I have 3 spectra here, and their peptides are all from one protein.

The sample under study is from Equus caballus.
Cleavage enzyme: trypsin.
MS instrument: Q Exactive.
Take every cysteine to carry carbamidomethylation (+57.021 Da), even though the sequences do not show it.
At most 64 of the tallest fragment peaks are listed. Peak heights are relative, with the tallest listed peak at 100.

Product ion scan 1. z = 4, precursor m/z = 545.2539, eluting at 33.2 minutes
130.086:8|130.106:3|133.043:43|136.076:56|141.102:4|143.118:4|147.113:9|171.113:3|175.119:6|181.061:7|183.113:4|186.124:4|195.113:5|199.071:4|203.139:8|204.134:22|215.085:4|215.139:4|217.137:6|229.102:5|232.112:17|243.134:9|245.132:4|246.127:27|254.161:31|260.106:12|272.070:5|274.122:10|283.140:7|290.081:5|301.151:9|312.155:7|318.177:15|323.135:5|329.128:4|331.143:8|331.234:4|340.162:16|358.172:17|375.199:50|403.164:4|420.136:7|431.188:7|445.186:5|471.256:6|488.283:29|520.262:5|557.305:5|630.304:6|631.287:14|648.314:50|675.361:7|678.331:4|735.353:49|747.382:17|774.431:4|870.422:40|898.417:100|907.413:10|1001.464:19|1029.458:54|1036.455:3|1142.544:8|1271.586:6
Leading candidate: RPHETGGYMLECVCLGNGK
Conf.: confident
Competing matches: none
Ion assignments: 130.086 (y1-NH3) | 133.043 (immonium C(cam)) | 136.076 (immonium Y) | 143.118 (internal-LG-CO) | 147.113 (y1) | 171.113 (internal-LG) | 186.124 (y2-H2O) | 204.134 (y2) | 215.139 (internal-LE-CO) | 217.137 (internal-ML-CO) | 232.112 (internal-CV-CO) | 243.134 (internal-LE) | 245.132 (internal-ML) | 246.127 (internal-CL-CO) | 254.161 (b2) | 260.106 (internal-CV) | 272.070 (internal-EC-H2O) | 274.122 (internal-CL) | 290.081 (internal-EC) | 301.151 (y3-NH3) | 318.177 (y3) | 331.143 (internal-CLG) | 358.172 (y4-NH3) | 375.199 (y4) | 403.164 (internal-LEC) | 420.136 (internal-CVC) | 445.186 (internal-CLGN) | 471.256 (y5-NH3) | 488.283 (y5) | 520.262 (b4) | 631.287 (y6-NH3) | 648.314 (y6) | 678.331 (b6) | 735.353 (b7) | 747.382 (y7) | 870.422 (a8) | 898.417 (b8) | 907.413 (y8) | 1001.464 (a9) | 1029.458 (b9) | 1036.455 (y9) | 1142.544 (b10) | 1271.586 (b11)

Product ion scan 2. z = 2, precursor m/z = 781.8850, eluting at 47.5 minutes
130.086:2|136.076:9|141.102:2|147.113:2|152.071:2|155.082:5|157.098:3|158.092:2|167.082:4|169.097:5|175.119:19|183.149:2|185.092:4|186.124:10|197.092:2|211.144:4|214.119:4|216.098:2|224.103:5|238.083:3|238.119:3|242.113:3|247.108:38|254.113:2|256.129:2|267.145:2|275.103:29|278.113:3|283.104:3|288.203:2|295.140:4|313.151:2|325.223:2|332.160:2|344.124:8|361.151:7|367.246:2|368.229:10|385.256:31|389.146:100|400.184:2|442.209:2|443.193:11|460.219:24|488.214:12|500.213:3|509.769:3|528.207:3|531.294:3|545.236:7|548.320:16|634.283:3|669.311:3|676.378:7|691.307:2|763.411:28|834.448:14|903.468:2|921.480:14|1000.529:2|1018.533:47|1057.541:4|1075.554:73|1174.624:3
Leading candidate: [-17.0265]-QYNVGPSASQYPLR
Conf.: confident
Competing matches: none
Ion assignments: 136.076 (immonium Y) | 155.082 (internal-GP) | 157.098 (internal-VG) | 158.092 (y1-NH3) | 167.082 (internal-PS-H2O) | 175.119 (y1) | 183.149 (internal-PL-CO) | 185.092 (internal-PS) | 186.124 (internal-NV-CO) | 211.144 (internal-PL) | 214.119 (internal-NV) | 216.098 (internal-SQ) | 224.103 (internal-GPS-H2O) | 238.119 (internal-PSA-H2O) | 242.113 (internal-GPS) | 247.108 (a2) | 256.129 (internal-PSA) | 275.103 (b2) | 278.113 (internal-YN) | 288.203 (y2) | 313.151 (internal-GPSA) | 361.151 (a3) | 367.246 (y3-H2O) | 368.229 (y3-NH3) | 385.256 (y3) | 389.146 (b3) | 460.219 (a4) | 488.214 (b4) | 509.769 (y9++) | 528.207 (b5-NH3) | 531.294 (y4-NH3) | 545.236 (b5) | 548.320 (y4) | 634.283 (internal-PSASQY) | 676.378 (y5) | 763.411 (y6) | 834.448 (y7) | 903.468 (y8-H2O) | 921.480 (y8) | 1000.529 (y9-H2O) | 1018.533 (y9) | 1057.541 (y10-H2O) | 1075.554 (y10) | 1174.624 (y11)

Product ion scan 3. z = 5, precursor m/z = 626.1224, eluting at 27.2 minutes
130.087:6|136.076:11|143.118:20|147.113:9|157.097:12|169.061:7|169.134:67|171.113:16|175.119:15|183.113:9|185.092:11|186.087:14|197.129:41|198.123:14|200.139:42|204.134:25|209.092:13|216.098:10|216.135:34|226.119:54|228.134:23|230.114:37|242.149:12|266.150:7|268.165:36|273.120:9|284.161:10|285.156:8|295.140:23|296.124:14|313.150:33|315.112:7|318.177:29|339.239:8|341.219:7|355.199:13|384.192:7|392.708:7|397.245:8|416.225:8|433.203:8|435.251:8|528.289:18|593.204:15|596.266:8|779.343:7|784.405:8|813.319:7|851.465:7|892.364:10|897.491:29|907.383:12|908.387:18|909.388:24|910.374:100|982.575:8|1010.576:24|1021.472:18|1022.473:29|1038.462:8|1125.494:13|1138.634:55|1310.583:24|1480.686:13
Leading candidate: KRQDQQIIQPQSPVAVGQSKPGCYDNGK
Conf.: confident
Competing matches: none
Ion assignments: 130.087 (y1-NH3) | 136.076 (immonium Y) | 147.113 (y1) | 204.134 (y2) | 228.134 (internal-AVG) | 266.150 (internal-SPV-H2O) | 268.165 (internal-PVA) | 273.120 (internal-GQS) | 284.161 (internal-SPV) | 285.156 (internal-VGQ) | 295.140 (internal-PQS-H2O) | 313.150 (internal-PQS) | 315.112 (internal-PGC) | 318.177 (y3) | 355.199 (internal-SPVA) | 384.192 (b6-NH3++) | 392.708 (b6++) | 433.203 (y4) | 528.289 (b4) | 593.204 (internal-PGCYD) | 596.266 (y5) | 784.405 (b6) | 813.319 (y7) | 892.364 (y8-H2O) | 897.491 (b7) | 910.374 (y8) | 982.575 (a8) | 1010.576 (b8) | 1038.462 (y9) | 1125.494 (y10) | 1138.634 (b9) | 1310.583 (y12) | 1480.686 (y14)

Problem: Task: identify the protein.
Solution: Fibronectin (FN1, Q28377).